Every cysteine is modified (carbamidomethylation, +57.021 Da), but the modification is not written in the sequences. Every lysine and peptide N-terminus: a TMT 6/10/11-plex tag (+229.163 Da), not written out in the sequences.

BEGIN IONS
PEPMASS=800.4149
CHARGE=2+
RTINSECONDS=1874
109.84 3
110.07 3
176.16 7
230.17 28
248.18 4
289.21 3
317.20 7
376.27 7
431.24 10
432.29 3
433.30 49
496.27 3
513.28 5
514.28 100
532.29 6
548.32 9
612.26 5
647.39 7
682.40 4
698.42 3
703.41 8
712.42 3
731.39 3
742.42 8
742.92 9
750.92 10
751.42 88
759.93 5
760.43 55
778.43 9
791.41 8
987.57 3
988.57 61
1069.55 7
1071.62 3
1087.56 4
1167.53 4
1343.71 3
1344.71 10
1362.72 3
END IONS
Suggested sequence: SNT(+79.97)PIMVDGK
Match probability: 0.99
Molecular formula: C60[13C]8H117N14[15N]2O23PS
Precursor error: +0.5 ppm
Matched intensity: 70%
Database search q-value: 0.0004
Protein: Glucose-6-phosphate isomerase (gpia, Q8QFU2)
Residues: 106-115
Species: Danio rerio
Measured neutral mass: 1598.815 Da
Marked peaks:
  230.17 tag ion
  289.21 a1
  317.20 b1
  376.27 y1
  431.24 b2
  433.30 y2
  514.28 b3-H3PO4
  548.32 y3
  612.26 b3
  647.39 y4
  751.42 precursor-H3PO4²⁺
  778.43 y5
  791.41 precursor-H2O²⁺
  988.57 y7
  1069.55 b8-H3PO4
  1167.53 b8

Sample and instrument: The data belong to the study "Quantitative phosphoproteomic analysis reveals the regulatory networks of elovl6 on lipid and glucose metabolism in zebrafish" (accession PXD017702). This sample is of Danio rerio origin. Recorded for this sample: material: liver; extract: IMAC phosphopeptide enrichment; tmt mix: wild type and elovl6 knockout livers. Proteolysis was carried out with trypsin. Which instrument and fragmentation? Q Exactive Plus and HCD.